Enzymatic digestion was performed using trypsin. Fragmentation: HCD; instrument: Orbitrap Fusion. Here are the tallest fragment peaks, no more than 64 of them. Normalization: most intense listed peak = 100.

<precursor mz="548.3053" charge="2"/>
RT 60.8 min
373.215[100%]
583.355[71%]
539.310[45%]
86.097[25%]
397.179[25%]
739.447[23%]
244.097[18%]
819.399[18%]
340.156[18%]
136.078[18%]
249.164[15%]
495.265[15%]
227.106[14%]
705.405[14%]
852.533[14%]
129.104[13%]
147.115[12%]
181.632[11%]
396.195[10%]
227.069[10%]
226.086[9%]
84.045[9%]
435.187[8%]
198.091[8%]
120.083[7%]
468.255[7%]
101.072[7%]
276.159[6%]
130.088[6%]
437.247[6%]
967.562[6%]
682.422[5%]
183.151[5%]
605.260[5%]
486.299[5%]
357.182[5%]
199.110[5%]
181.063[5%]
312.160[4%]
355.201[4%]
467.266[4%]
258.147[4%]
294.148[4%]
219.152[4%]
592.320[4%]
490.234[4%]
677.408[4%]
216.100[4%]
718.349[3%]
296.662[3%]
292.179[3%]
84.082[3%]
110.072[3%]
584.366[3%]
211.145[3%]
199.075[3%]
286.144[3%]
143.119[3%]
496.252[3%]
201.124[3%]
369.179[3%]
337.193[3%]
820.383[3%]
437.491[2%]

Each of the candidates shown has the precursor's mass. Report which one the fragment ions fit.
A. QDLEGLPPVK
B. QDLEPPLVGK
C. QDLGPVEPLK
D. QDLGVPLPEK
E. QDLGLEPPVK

Answer: D (QDLGVPLPEK). Ion types: b and y; matched: 6 for A, 6 for B, 8 for C, 12 for D and 7 for E.

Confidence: 0.99
Peak identities: {"84.045": "imm E-H2O", "84.082": "imm K-NH3", "86.097": "imm L/I", "101.072": "a1", "129.104": "y1-H2O", "130.088": "y1-NH3", "147.115": "y1", "183.151": "PL-CO internal", "199.110": "PE-CO internal", "211.145": "PL internal", "216.100": "a2", "226.086": "b2-H2O", "227.069": "b2-NH3", "227.106": "PE internal", "244.097": "b2", "258.147": "y2-H2O", "276.159": "y2", "286.144": "DLG internal", "292.179": "y5++", "340.156": "b3-NH3", "355.201": "y3-H2O", "357.182": "b3", "373.215": "y3", "396.195": "b4-H2O", "397.179": "b4-NH3", "437.247": "PLPE internal", "486.299": "y4", "495.265": "b5-H2O", "496.252": "b5-NH3", "539.310": "prec-H2O++", "583.355": "y5", "592.320": "b6-H2O", "682.422": "y6", "705.405": "b7-H2O", "739.447": "y7", "852.533": "y8", "967.562": "y9"}